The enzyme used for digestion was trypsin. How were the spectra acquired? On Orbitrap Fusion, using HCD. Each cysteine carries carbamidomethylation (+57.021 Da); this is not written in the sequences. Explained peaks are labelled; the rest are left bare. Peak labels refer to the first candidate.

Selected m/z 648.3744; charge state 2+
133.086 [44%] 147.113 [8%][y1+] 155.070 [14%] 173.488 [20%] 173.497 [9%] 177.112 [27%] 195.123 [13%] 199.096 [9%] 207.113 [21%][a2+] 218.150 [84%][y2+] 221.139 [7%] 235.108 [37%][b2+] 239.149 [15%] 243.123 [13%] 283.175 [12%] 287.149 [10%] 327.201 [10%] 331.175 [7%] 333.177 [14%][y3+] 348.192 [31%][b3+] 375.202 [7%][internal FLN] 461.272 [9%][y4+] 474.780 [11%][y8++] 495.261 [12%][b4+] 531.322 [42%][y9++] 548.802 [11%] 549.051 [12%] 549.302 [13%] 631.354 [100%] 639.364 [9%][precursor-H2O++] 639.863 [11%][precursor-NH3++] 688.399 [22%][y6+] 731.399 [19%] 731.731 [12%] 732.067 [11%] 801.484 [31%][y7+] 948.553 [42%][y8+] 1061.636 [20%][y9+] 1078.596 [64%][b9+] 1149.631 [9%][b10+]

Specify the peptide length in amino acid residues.
The peptide is 11 residues long.

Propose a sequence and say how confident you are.
SFLFLNLKDAK
Certainty: very high, 99%

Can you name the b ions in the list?
b2, b3, b4, b9 and b10.